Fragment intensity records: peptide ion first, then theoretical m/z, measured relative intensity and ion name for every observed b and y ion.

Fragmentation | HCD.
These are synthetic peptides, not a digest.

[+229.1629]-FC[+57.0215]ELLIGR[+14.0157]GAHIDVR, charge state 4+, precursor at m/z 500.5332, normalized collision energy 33
175.119, 80 "y1+"; 251.653, 30 "y4++"; 274.187, 1000 "y2+"; 320.182, 70 "y5++"
369.884, 50 "y10+++"; 377.239, 110 "b1+"; 389.214, 160 "y3+"; 407.579, 120 "y11+++"
445.274, 70 "y12+++"; 497.781, 350 "y9++"; 502.298, 130 "y4+"; 537.269, 290 "b2+"
554.323, 940 "y10++"; 575.982, 120 "b13+++"; 610.865, 860 "y11++"; 645.366, 20 "b9++"
666.312, 760 "b3+"; 667.407, 130 "y12++"; 680.884, 210 "b10++"; 731.928, 40 "y13++"
749.414, 160 "b11++"; 767.416, 20 "y7+"; 779.396, 380 "b4+"; 892.480, 80 "b5+"

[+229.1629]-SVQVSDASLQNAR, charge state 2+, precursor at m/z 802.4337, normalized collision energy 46
175.119, 740 "y1+"; 246.156, 180 "y2+"; 317.202, 980 "b1+"; 360.199, 110 "y3+"
416.271, 620 "b2+"; 488.258, 100 "y4+"; 544.329, 1000 "b3+"; 601.342, 70 "y5+"
643.398, 230 "b4+"; 688.374, 80 "y6+"; 730.430, 80 "b5+"; 759.411, 590 "y7+"
845.457, 490 "b6+"; 874.438, 60 "y8+"; 916.494, 140 "b7+"; 961.470, 70 "y9+"
1003.526, 140 "b8+"; 1060.538, 60 "y10+"; 1287.665, 50 "y12+"

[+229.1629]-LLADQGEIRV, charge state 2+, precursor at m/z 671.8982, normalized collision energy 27
343.254, 270 "b1+"; 387.271, 570 "y3+"; 456.338, 150 "b2+"; 527.375, 70 "b3+"
613.359, 250 "b9++"; 642.402, 1000 "b4+"; 701.394, 930 "y6+"; 770.461, 40 "b5+"
816.421, 60 "y7+"; 887.458, 80 "y8+"; 956.525, 410 "b7+"; 1000.542, 170 "y9+"
1069.609, 40 "b8+"

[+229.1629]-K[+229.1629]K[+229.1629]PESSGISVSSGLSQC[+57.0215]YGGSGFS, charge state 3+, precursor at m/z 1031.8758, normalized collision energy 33
253.118, 180 "y2+"; 310.140, 50 "y3+"; 397.172, 50 "y4+"; 454.193, 60 "y5+"
472.847, 100 "b2++"; 511.215, 150 "y6+"; 585.894, 120 "b4++"; 587.428, 130 "b1+"
629.410, 60 "b5++"; 672.926, 50 "b6++"; 674.278, 140 "y7+"; 701.437, 210 "b7++"
757.979, 420 "b8++"; 801.495, 800 "b9++"; 834.309, 80 "y8+"; 851.029, 600 "b10++"
894.545, 430 "b11++"; 938.061, 350 "b12++"; 944.686, 70 "b2+"; 966.572, 1000 "b13++"
1023.114, 920 "b14++"; 1066.630, 510 "b15++"; 1130.659, 480 "b16++"; 1210.675, 230 "b17++"
1292.206, 100 "b18++"; 1320.717, 120 "b19++"

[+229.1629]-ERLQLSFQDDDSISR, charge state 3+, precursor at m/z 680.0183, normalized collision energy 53
175.119, 1000 "y1+"; 258.161, 474 "b2++"; 262.151, 316 "y2+"; 314.703, 66 "b3++"
359.213, 513 "b1+"; 375.235, 105 "y3+"; 378.732, 276 "b4++"; 435.274, 66 "b5++"
462.267, 658 "y4+"; 478.790, 197 "b6++"; 515.314, 132 "b2+"; 552.324, 26 "b7++"
577.294, 184 "y5+"; 616.353, 13 "b8++"; 628.398, 342 "b3+"; 673.867, 26 "b9++"
692.321, 79 "y6+"; 756.457, 66 "b4+"; 807.348, 26 "y7+"; 956.573, 26 "b6+"

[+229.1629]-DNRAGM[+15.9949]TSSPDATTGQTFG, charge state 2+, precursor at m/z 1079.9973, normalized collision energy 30
223.108, 160 "y2+"; 324.155, 120 "y3+"; 345.197, 1000 "b1+"; 452.214, 40 "y4+"
459.240, 80 "b2+"; 583.277, 40 "b9++"; 610.283, 80 "y6+"; 615.341, 80 "b3+"
686.378, 80 "b4+"; 689.317, 680 "b11++"; 711.331, 40 "y7+"; 724.836, 80 "b12++"
775.359, 120 "b13++"; 782.368, 80 "y8+"; 825.883, 120 "b14++"; 854.394, 120 "b15++"
890.435, 40 "b6+"; 918.423, 400 "b16++"; 968.947, 320 "b17++"; 994.448, 120 "y10+"
1042.481, 80 "b18++"; 1081.480, 80 "y11+"; 1165.547, 80 "b9+"; 1377.627, 80 "b11+"

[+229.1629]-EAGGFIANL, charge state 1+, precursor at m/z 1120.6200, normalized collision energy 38
246.145, 20 "y2+"; 359.213, 550 "b1+"; 430.250, 280 "b2+"; 487.271, 240 "b3+"
544.293, 750 "b4+"; 691.361, 1000 "b5+"; 804.445, 310 "b6+"; 875.482, 150 "b7+"
989.525, 60 "b8+"

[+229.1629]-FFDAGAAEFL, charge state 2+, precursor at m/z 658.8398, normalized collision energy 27
132.102, 110 "y1+"; 279.170, 590 "y2+"; 377.239, 20 "b1+"; 408.213, 20 "y3+"
479.250, 10 "y4+"; 524.307, 20 "b2+"; 639.334, 60 "b3+"; 710.371, 50 "b4+"
767.393, 200 "b5+"; 838.430, 530 "b6+"; 909.467, 360 "b7+"; 1038.509, 1000 "b8+"
1185.578, 40 "b9+"

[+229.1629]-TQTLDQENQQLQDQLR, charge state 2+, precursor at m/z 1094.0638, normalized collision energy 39
175.119, 450 "y1+"; 288.203, 90 "y2+"; 331.218, 390 "b1+"; 416.262, 1000 "y3+"
459.276, 340 "b2+"; 531.289, 130 "y4+"; 560.324, 360 "b3+"; 659.347, 80 "y5+"
673.408, 240 "b4+"; 772.431, 120 "y6+"; 788.435, 730 "b5+"; 900.490, 60 "y7+"
916.494, 180 "b6+"; 1045.536, 100 "b7+"; 1142.591, 170 "y9+"; 1159.579, 60 "b8+"
1271.634, 50 "y10+"; 1287.638, 70 "b9+"; 1399.692, 260 "y11+"; 1415.696, 40 "b10+"
1514.719, 90 "y12+"